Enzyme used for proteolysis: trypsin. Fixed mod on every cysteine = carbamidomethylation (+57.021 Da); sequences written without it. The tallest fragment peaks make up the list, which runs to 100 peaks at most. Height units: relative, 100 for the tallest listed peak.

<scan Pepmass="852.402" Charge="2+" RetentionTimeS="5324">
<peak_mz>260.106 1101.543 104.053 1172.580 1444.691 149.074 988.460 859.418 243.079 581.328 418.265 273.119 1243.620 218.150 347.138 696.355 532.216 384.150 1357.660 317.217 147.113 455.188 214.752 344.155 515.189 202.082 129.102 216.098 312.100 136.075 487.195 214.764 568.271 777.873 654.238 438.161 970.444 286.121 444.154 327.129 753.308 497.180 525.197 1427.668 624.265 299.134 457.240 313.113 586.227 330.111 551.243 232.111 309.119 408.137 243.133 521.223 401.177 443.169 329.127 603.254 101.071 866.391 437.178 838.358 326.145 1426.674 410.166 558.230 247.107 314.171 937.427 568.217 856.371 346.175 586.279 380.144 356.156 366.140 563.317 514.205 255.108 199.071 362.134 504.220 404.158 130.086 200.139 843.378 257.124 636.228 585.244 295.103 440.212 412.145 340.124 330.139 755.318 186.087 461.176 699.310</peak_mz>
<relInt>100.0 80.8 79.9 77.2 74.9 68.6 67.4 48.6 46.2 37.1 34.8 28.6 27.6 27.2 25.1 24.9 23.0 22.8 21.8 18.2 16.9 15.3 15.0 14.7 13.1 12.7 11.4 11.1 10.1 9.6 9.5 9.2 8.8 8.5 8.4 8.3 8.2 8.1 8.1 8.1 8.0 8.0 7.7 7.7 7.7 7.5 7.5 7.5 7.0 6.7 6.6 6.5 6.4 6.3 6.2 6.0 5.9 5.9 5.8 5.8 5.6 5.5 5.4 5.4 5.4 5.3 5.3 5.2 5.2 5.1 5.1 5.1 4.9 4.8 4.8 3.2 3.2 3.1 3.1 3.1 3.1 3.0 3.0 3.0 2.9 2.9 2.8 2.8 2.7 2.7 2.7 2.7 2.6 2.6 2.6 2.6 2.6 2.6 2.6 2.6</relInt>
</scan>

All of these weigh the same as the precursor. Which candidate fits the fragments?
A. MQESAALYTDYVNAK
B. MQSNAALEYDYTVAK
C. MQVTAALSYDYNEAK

Chosen: B (MQSNAALEYDYTVAK). Matched ions (b and y): 4 for A, 18 for B and 4 for C.

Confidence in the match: 99%
Assignments:
imm Q: 101.071
imm M: 104.053
y1-H2O: 129.102
y1-NH3: 130.086
imm Y: 136.075
y1: 147.113
int(NA): 186.087
y2-H2O: 200.139
int(SN): 202.082
int(QS): 216.098
y2: 218.150
a2: 232.111
b2-NH3: 243.079
int(LE): 243.133
int(SNA-H2O): 255.108
int(NAA): 257.124
b2: 260.106
int(SNA): 273.119
int(ALE): 314.171
y3: 317.217
b3-H2O: 329.127
b3-NH3: 330.111
int(QSN): 330.139
int(SNAA): 344.155
b3: 347.138
int(DYT-H2O): 362.134
int(DYT): 380.144
int(QSNA): 401.177
int(EYD): 408.137
y4: 418.265
b4-H2O: 443.169
b4-NH3: 444.154
b4: 461.176
a5: 504.220
b5-H2O: 514.205
b5-NH3: 515.189
int(LEYD): 521.223
b5: 532.216
y5-H2O: 563.317
y5: 581.328
b6-H2O: 585.244
b6-NH3: 586.227
b6: 603.254
y6: 696.355
b7-NH3: 699.310
y14-H2O++: 777.873
y7: 859.418
y8-H2O: 970.444
y8: 988.460
y9: 1101.543
y10: 1172.580
y11: 1243.620
y12: 1357.660
y13-H2O: 1426.674
y13-NH3: 1427.668
y13: 1444.691